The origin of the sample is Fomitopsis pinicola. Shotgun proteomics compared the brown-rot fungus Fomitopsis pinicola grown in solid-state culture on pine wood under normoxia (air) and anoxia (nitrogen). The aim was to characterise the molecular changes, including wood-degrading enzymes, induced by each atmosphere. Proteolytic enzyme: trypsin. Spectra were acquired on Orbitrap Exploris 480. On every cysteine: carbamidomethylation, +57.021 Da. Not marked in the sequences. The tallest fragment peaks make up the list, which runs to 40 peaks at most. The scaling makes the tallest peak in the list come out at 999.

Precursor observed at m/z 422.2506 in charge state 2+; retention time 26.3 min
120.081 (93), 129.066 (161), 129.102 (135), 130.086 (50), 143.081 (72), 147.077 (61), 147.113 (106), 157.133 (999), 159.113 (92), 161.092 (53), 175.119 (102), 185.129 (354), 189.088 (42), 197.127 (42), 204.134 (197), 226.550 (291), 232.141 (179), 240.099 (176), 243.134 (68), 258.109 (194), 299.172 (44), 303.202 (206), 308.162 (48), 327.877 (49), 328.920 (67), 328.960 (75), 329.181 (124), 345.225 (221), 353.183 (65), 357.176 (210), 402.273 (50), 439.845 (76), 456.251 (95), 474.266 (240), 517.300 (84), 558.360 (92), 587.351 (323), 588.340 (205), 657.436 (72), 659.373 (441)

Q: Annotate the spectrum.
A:
mz,ion
147.11,y1 +K
204.13,y2 +G
303.20,y3 +V
402.27,y4 +V
517.30,y5 +D
588.34,y6 +A
659.37,y7 +A
185.13,b2 +AL
129.10,y1-H2O
130.09,y1-NH3
157.13,a2
143.08,internal AA
258.11,internal AAD
357.18,internal AADV

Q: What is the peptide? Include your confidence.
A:
#1 ALAADVVGK - confident, 99%